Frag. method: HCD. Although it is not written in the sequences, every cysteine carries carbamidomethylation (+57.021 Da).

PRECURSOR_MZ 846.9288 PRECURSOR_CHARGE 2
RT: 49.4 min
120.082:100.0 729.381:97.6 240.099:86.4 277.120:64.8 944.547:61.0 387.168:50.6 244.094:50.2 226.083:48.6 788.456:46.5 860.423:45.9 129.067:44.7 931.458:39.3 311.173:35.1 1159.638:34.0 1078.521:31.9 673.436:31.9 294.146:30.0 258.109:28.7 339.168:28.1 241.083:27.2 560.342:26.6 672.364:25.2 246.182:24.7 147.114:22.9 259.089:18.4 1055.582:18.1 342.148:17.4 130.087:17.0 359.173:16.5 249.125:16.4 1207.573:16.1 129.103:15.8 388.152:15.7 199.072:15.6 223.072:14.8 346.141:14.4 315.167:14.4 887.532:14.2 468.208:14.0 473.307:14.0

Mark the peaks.
147.11	y1 +K
246.18	y2 +V
473.31	y4 +NI
560.34	y5 +S
788.46	y7 +DL
887.53	y8 +V
944.55	y9 +G
1159.64	y11 +SQ
258.11	b2 +EQ
129.10	y1-H2O
130.09	y1-NH3
1055.58	y10-NH3
240.10	b2-H2O
241.08	b2-NH3
387.17	b3-H2O
388.15	b3-NH3
249.13	int. FE-CO
277.12	int. FE
315.17	int. LSN
120.08	imm F

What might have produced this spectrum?
1. EQFESQGVDLSNIVK - 99%
Apparently also in the isolation window: ENIEEFAMGPEEAVK, 2+, precursor 846.90. Ions: b2 244.09, y6 672.36, y7 729.38, y8 860.42, y9 931.46, y11 1207.57